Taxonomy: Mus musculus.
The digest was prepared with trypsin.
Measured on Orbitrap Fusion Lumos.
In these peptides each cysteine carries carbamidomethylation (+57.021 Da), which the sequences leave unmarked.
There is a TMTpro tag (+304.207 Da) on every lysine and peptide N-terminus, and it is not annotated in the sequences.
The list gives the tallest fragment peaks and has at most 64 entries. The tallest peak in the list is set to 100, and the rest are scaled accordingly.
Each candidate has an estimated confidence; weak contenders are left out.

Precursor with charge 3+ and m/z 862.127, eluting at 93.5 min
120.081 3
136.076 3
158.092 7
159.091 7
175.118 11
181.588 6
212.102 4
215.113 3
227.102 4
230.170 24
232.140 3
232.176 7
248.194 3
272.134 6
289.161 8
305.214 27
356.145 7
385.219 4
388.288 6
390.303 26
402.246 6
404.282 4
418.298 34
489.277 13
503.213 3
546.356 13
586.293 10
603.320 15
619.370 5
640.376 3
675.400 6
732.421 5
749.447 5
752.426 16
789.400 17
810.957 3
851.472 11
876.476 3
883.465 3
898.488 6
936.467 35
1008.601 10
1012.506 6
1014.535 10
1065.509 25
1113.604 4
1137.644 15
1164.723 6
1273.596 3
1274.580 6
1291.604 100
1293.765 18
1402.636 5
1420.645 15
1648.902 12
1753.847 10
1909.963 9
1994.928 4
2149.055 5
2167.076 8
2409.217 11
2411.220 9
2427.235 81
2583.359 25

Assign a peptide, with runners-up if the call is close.
IQEGKEPEEFWNSLGGR (confidence 99%)

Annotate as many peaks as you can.
1291.604 y11+; 936.467 y8+; 418.298 b1+; 305.214 intact tag; 390.303 a1+; 1065.509 y9+; 1293.765 b6+; 789.400 y7+; 603.320 y6+; 1420.645 y12+; 489.277 y5+; 546.356 b2+; 1648.902 b9+; 175.118 y1+; 586.293 y6-NH3+; 1909.963 y14+; 2167.076 y16+; 289.161 y3+; 159.091 Imm-W; 158.092 y1-NH3+; 356.145 internal EPE; 1164.723 b5+; 898.488 b10++; 675.400 b3+; 1274.580 y11-NH3+; 402.246 y4+; 272.134 y3-NH3+; 1402.636 y12-H2O+; 2149.055 y16-H2O+; 732.421 b4+; 619.370 internal EGK; 227.102 internal EP; 385.219 y4-NH3+; 120.081 Imm-F; 215.113 y2-NH3+; 232.140 y2+; 503.213 internal PEEF; 1273.596 y11-H2O+

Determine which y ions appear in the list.
y1, y2, y3, y4, y5, y6, y7, y8, y9, y11, y12, y14 and y16.